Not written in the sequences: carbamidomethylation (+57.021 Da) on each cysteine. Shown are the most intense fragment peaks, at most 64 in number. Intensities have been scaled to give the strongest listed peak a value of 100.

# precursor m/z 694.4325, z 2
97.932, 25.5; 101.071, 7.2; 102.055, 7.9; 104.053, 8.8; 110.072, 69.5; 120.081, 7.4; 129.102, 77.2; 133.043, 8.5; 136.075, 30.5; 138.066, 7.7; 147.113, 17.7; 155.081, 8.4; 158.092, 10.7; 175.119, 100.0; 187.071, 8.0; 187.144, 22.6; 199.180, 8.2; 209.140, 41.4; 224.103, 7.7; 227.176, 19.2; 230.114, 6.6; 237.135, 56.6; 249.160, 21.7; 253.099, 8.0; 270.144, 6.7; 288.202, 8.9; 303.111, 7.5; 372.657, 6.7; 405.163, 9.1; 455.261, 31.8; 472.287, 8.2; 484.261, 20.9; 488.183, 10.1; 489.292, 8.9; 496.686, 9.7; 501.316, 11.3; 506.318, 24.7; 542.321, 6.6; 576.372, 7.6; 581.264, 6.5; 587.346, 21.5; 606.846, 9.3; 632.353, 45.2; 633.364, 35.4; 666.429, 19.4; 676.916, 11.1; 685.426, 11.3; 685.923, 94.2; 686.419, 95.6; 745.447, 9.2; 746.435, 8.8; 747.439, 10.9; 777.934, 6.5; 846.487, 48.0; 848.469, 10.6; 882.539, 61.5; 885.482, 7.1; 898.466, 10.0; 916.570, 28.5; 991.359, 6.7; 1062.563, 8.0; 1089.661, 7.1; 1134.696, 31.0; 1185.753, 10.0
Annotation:
175.119 y1
288.202 y2
472.287 y4
882.539 y8
237.135 b2
506.318 b4
916.570 b8
158.092 y1-NH3
455.261 y4-NH3
1134.696 y10-NH3
489.292 b4-NH3
542.321 b10-NH3++
209.140 a2
685.426 p-H2O++
685.923 p-NH3++
199.180 internal LL-CO
227.176 internal LL
110.072 immonium H
686.419 p-NH3++ M+1
Leading candidate: HVLRPSLLPSLR
Est. probability: 90%
Not ruled out: none
Chemical formula: C63H110N20O15
Precursor mass error: +3.2 ppm
Share of listed intensity explained: 52%
Bonds covered: 5 of 11
Precursor neutral mass: 1386.850 Da

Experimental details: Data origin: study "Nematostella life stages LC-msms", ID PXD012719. Material from Nematostella vectensis was analysed. Digestion of the proteins employed trypsin. The peptide ions were fragmented by HCD; the mass spectrometer was Q Exactive.